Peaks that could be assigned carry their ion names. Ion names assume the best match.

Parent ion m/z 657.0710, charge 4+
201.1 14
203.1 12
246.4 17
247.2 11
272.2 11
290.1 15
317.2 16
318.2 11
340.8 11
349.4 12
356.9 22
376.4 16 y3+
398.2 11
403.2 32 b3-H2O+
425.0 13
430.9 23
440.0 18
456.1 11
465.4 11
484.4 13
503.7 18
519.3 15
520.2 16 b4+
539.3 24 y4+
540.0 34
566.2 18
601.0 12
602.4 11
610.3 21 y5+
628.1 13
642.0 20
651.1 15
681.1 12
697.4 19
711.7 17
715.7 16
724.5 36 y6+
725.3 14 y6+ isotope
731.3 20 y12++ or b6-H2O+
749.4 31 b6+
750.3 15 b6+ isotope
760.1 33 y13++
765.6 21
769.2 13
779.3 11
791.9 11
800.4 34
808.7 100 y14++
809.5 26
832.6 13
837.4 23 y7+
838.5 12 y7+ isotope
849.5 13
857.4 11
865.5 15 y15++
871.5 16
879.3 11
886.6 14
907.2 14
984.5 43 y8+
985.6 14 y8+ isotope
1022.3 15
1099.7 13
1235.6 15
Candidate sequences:
#1 [Acetyl]-QHIVNDM[Oxidation]NPGNLHLFINAYNSR 80%
#2 other 20%

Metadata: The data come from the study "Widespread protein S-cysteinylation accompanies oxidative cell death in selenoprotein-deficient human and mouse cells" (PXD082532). Organisms in this study: Homo sapiens and Mus musculus. The study asks whether disrupting selenocysteine metabolism upstream of GPX4 drives oxidative cell death, measuring protein S-cysteinylation. PSTK-knockout human HT-1080 cells and Txnrd1-knockout mouse Pfa1 cells were treated with or without buthionine sulfoximine to deplete glutathione, in the presence of liproxstatin-1, and cysteinylated, NEM-capped and unmodified cysteines were quantified in the same run. Proteolysis: trypsin. How were the spectra acquired? On Orbitrap Fusion Lumos, using HCD. Fragment tolerance: 0.5 m/z.